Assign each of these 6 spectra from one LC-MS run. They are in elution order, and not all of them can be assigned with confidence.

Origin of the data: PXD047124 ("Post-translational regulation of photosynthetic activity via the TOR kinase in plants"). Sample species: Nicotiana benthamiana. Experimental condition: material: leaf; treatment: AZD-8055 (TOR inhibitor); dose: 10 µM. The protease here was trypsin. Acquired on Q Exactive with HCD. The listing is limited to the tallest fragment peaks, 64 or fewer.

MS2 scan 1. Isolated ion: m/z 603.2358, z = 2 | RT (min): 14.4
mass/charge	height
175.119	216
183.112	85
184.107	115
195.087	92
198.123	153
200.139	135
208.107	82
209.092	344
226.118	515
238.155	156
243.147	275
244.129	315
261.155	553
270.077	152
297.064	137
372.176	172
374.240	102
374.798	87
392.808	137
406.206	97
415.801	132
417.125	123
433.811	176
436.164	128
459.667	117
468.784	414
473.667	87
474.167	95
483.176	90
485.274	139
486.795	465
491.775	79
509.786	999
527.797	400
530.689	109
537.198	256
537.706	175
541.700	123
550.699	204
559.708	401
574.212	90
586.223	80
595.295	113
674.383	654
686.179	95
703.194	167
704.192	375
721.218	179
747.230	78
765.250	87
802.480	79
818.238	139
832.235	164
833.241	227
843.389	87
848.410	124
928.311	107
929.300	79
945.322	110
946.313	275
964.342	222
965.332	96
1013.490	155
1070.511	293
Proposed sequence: NKYEDEINK + an iron(III) ion in place of three protons (+52.911 Da) (site open)
Probability correct: 90%
Peak assignments: b2-NH3 at 226.118; b2 at 243.147; y2-NH3 at 244.129; y2 at 261.155; y3 at 374.240; b3 at 406.206; y4-H2O at 485.274; y8-NH3 2+ at 537.706; b5 at 703.194; b6 at 832.235; b7 at 945.322; y7-NH3 at 946.313

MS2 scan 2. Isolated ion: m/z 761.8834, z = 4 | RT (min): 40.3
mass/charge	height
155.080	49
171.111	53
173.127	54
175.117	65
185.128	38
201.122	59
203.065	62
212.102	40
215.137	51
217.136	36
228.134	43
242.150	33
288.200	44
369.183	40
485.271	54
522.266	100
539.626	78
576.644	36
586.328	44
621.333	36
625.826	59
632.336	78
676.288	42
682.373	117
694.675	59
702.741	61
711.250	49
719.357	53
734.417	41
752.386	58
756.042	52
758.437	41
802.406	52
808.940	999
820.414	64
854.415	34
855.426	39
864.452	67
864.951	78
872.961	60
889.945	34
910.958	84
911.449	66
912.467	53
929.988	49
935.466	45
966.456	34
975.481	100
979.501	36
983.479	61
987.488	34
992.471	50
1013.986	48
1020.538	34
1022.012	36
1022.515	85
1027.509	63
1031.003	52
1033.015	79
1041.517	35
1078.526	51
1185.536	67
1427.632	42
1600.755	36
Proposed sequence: KEQVFSTYSDNQPGVLIQVYEGERTR isolated at M+1
Probability correct: 90%
Explained intensity: 57%; Backbone bonds with an ion: 12 of 25; Order taken from the database: K1-V4, P13-V15, I17-T25
Peak assignments: int. PG at 155.080; y1 at 175.117; int. SD at 203.065; int. QV at 228.134; int. IQ at 242.150; b4 at 485.271; y14 3+ at 539.626; y10 2+ at 625.826; b5 at 632.336; y11 2+ at 682.373; b6 at 719.357; b7-H2O at 802.406; y14 2+ at 808.940; b7 at 820.414; y15-NH3 2+ at 864.452; y15-NH3 2+ M+1 at 864.951; y15 2+ at 872.961; y16 2+ at 929.988; b8-NH3 at 966.456; b8 at 983.479; y17 2+ at 987.488; y8-NH3 at 992.471; y18-H2O 2+ at 1022.012; y18-NH3 2+ at 1022.515; y18 2+ at 1031.003; b10 at 1185.536; b12 at 1427.632

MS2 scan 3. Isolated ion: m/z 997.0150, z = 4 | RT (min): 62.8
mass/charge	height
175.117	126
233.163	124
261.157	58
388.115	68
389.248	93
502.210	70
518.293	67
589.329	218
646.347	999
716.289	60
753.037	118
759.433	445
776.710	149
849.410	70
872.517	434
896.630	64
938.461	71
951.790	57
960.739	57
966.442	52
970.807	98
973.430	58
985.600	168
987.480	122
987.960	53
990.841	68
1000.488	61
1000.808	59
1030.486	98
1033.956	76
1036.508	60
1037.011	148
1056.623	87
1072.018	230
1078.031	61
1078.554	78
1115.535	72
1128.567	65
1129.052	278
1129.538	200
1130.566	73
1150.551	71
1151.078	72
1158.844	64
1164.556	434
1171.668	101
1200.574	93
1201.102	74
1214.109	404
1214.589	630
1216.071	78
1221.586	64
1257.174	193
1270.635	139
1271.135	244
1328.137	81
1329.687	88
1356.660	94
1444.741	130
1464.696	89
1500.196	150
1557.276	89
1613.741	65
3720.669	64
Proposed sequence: VVDSMTDNLRPTRAEATDVANAVLDGTDAILLGAETLR isolated at M+1
Probability correct: 90%
Explained intensity: 62%; Backbone bonds with an ion: 18 of 37; Order taken from the database: V1-V19, T36-L37
Peak assignments: y1 at 175.117; y3 at 389.248; y4 at 518.293; y5 at 589.329; y6 at 646.347; b21 3+ at 753.037; y7 at 759.433; b22 3+ at 776.710; y8 at 872.517; b27 3+ at 938.461; y9 at 985.600; b29 3+ at 1000.488; b19 2+ at 1036.508; b19 2+ M+1 at 1037.011; y10 at 1056.623; b20 2+ at 1072.018; b21 2+ at 1129.052; b22 2+ at 1164.556; y11 at 1171.668; b23 2+ at 1214.109; b24 2+ at 1270.635; b24 2+ M+1 at 1271.135; b25 2+ at 1328.137; b26 2+ at 1356.660; y14 at 1444.741; b28 2+ at 1464.696; b29 2+ at 1500.196

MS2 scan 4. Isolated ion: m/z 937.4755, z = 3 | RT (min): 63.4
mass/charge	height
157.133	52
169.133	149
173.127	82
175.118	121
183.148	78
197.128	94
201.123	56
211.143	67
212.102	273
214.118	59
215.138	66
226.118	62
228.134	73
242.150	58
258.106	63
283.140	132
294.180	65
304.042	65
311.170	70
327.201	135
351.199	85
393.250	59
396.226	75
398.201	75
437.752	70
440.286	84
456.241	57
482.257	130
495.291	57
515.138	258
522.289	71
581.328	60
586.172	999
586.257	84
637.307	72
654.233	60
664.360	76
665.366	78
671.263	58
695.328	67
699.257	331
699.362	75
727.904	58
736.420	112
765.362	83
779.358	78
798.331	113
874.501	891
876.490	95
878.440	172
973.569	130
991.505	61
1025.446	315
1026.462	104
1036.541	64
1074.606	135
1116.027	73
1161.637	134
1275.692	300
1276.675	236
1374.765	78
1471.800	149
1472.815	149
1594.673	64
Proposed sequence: C(pyrocam)C(cam)PNAIVNLISNPVNSTVPIAAEVFK
Probability correct: 90%
Mass error: -3.4 ppm; Explained intensity: 74%; Backbone bonds with an ion: 17 of 25; Order taken from the database: C1-C2, P3-N4, N8-L9, I10-N12, P19-I20, F25-K26
Peak assignments: int. IS-CO at 173.127; int. PI-CO at 183.148; y3 2+ at 197.128; int. IS at 201.123; int. PI at 211.143; int. PN at 212.102; int. VN at 214.118; int. NL at 228.134; int. PNA at 283.140; y2 at 294.180; b2 at 304.042; int. NPV at 311.170; int. IVN at 327.201; y3 at 393.250; int. PNAI at 396.226; int. SNPV at 398.201; y8 2+ at 437.752; int. IVNL at 440.286; int. PIAAE at 482.257; int. PNAIV at 495.291; b4 at 515.138; y4 at 522.289; y11 2+ at 581.328; b5 at 586.172; y6 at 664.360; a6 at 671.263; b6 at 699.257; y14-NH3 2+ at 727.904; y14 2+ at 736.420; b7 at 798.331; y8 at 874.501; y9 at 973.569; b9 at 1025.446; y10 at 1074.606; y11 at 1161.637; y12 at 1275.692; y13 at 1374.765; y14 at 1471.800; y14 M+1 at 1472.815

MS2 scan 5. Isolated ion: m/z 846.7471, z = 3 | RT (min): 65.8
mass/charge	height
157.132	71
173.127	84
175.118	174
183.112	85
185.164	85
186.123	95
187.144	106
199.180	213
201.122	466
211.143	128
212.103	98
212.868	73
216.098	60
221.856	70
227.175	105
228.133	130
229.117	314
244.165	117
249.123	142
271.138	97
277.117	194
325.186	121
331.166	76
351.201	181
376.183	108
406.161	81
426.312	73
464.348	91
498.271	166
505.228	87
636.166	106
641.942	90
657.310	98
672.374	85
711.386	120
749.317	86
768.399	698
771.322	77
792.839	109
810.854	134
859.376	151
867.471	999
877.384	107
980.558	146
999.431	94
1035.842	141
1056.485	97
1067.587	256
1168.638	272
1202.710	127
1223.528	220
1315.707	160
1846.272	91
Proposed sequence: DLFEEGSVTNMFTSIVGNVFGFK
Probability correct: 99%
Mass error: +1.8 ppm; Explained intensity: 60%; Backbone bonds with an ion: 13 of 22; Specificity: one end was not made by the enzyme; Order taken from the database: D1-L2, E5-V8, T9-M11, N18-V19, G21-K23
Peak assignments: a2 at 201.122; int. TN at 216.098; b2 at 229.117; int. FT at 249.123; int. VGN at 271.138; int. FE at 277.117; y3 at 351.201; b3 at 376.183; int. FEE at 406.161; y4 at 498.271; b4 at 505.228; y6 at 711.386; y7 at 768.399; b8-H2O at 859.376; y8 at 867.471; b8 at 877.384; y9 at 980.558; y10 at 1067.587; y11 at 1168.638; b11 at 1223.528; y12 at 1315.707

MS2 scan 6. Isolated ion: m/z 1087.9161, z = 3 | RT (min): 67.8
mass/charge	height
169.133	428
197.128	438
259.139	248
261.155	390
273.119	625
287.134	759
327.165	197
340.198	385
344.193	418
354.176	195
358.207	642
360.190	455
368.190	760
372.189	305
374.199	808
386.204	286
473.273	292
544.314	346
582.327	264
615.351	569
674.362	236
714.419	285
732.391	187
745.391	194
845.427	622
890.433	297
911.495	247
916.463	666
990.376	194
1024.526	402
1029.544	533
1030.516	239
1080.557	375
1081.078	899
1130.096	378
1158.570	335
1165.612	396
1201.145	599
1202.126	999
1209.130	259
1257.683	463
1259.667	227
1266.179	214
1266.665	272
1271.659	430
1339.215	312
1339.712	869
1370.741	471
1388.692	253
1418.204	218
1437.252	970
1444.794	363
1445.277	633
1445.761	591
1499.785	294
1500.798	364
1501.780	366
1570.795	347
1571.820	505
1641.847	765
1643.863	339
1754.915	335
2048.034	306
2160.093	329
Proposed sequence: VGTGAPVYLAAVLEYLAAEVLELAGNAARDNK isolated at M+3
Probability correct: 50%
Not ruled out: VGSGAPIYLAAVLEYLAAEVLELAGNAARDNK isolated at M+3, 45%
Peak assignments under the best match: int. PV-CO at 169.133; int. PV at 197.128; y2 at 261.155; int. GTGA at 287.134; int. TGAP at 327.165; a5 at 358.207; int. PVY at 360.190; b5-H2O at 368.190; b5 at 386.204; int. PVYL at 473.273; int. PVYLA at 544.314; b7 at 582.327; int. PVYLAA at 615.351; y6 at 674.362; b8 at 745.391; y8 at 845.427; b10-H2O at 911.495; y9 at 916.463; y10 at 1029.544; y20 2+ at 1080.557; y21 2+ at 1130.096; y11 at 1158.570; y22 2+ at 1165.612; y23 2+ at 1201.145; y24 2+ at 1257.683; y12 at 1271.659; y25 2+ at 1339.215; y25 2+ M+1 at 1339.712; y13 at 1370.741; y27 2+ at 1437.252; y14 at 1499.785; y14 M+1 at 1500.798; y15 at 1570.795; y31-NH3 2+ at 1571.820; y16 at 1641.847; y17 at 1754.915; y20 at 2160.093